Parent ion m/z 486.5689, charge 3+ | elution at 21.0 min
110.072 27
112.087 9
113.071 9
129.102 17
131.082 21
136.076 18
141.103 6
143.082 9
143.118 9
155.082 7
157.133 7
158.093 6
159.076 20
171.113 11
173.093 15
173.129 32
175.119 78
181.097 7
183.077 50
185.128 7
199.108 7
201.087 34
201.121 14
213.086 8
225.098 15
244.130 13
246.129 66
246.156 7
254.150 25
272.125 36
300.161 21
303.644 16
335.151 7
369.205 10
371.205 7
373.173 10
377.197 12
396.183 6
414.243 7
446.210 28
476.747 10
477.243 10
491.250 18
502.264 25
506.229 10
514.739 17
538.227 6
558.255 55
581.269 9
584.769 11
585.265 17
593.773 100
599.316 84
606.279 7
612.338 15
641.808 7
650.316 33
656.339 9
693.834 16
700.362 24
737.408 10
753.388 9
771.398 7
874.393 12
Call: ASLASHGLDDC[Carbamidomethyl]RR
Estimated probability: 99%
Other candidates: nothing close
Mods: carbamidomethylation on C11 | Chemical formula: C57H96N22O21S | Matched intensity: 54% | Cleavages seen: 10 of 12 | Source protein: Phosphoenolpyruvate-protein phosphotransferase (ptsP, A0ABY6I060) | Protein's organism: Streptomyces peucetius
Peak identities: [(593.77, "y10^2+"), (175.12, "y1"), (246.13, "y3^2+"), (558.26, "y9^2+"), (650.32, "y11^2+"), (446.21, "y7^2+"), (110.07, "imm(H)"), (254.15, "b3-H2O"), (131.08, "a2"), (159.08, "b2"), (491.25, "y3"), (585.27, "y10-NH3^2+"), (514.74, "y8^2+"), (303.64, "y4^2+"), (693.83, "y12^2+"), (225.10, "int. SH"), (874.39, "y7-NH3"), (584.77, "y10-H2O^2+"), (171.11, "int. GL"), (369.21, "b8^2+"), (506.23, "y8-NH3^2+"), (143.12, "int. GL-CO"), (112.09, "imm(R-NH3)"), (641.81, "y11-NH3^2+"), (606.28, "y4"), (157.13, "int. LA-CO"), (185.13, "int. LA"), (396.18, "y10^3+"), (158.09, "y1-NH3")]

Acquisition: The sample was taken from Streptomyces peucetius subsp. caesius. The sample was digested using trypsin. Recorded with HCD fragmentation (instrument: Q Exactive HF).